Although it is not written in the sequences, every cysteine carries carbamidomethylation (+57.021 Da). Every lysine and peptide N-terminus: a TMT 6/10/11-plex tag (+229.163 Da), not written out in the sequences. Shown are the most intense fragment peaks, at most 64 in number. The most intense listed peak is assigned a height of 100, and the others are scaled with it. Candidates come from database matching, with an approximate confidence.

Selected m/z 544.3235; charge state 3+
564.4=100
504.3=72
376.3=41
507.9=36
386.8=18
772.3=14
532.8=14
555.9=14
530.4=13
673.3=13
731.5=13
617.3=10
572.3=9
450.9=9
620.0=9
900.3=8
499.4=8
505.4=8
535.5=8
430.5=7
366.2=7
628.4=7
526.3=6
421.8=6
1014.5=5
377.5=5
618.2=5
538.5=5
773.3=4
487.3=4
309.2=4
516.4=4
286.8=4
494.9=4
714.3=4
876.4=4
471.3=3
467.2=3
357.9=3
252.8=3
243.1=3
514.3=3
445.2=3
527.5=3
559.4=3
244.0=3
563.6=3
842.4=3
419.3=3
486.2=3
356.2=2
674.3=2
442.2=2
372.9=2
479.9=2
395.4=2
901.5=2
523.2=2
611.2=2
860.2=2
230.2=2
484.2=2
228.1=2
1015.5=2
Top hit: TQIVTEIISEIR, likely, 80%
Measured neutral mass: 1629.949 Da
Fragment matches:
386.8 b5++
486.2 y4-H2O+
504.3 y4+
505.4 y4+ isotope
507.9 b7++
530.4 y9++
564.4 b8++
572.3 b3+
617.3 y5+
618.2 y5+ isotope
772.3 b5+
773.3 b5+ isotope
1014.5 b7+
1015.5 b7+ isotope

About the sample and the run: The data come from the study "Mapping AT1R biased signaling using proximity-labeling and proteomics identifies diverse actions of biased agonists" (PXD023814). Organism: Homo sapiens. Experimental condition: material: cells (streptavidin-enriched proximity-labeled proteins); genotype: doxycycline-inducible AT1R-APEX overexpression; extract: biotin-streptavidin enrichment; method: TMT multiplexed labeling, Orbitrap. The enzyme used for digestion was trypsin. Ions fragmented via CID. Low-resolution MS/MS; allow 0.5 m/z on fragment masses.